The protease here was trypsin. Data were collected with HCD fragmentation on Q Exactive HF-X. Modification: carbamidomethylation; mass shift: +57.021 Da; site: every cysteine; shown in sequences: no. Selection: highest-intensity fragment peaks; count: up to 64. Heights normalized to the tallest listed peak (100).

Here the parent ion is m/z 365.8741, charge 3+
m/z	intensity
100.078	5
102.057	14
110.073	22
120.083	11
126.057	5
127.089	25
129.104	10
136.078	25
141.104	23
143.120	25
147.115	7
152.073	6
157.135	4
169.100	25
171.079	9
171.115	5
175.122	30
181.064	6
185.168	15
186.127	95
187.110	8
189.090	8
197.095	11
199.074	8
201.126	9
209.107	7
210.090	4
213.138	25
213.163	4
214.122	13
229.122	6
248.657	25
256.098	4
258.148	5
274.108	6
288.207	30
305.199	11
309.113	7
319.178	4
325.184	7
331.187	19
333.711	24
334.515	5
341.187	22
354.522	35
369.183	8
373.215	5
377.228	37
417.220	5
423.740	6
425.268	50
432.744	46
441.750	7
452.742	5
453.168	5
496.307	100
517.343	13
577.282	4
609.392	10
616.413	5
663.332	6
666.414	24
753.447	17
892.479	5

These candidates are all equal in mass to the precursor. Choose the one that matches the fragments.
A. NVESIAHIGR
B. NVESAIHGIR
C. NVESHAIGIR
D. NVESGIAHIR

NVESGIAHIR, choice D.

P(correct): 99%
Matched peaks:
y_4: 496.307
a_2: 186.127
y_3: 425.268
y_8-H2O²⁺: 432.744
y_7²⁺: 377.228
y_2: 288.207
y_1: 175.122
y_4²⁺: 248.657
int(GI-CO): 143.120
y_3²⁺: 213.138
y_6: 666.414
y_6²⁺: 333.711
imm(H): 110.073
y_7: 753.447
imm(E): 102.057
b_2: 214.122
y_5²⁺: 305.199
b_2-NH3: 197.095
y_5: 609.392
int(VE-CO): 201.126
int(AH): 209.107
y_8²⁺: 441.750
int(ESG): 274.108
int(VE): 229.122
int(SGI): 258.148
int(GI): 171.115
int(ESG-H2O): 256.098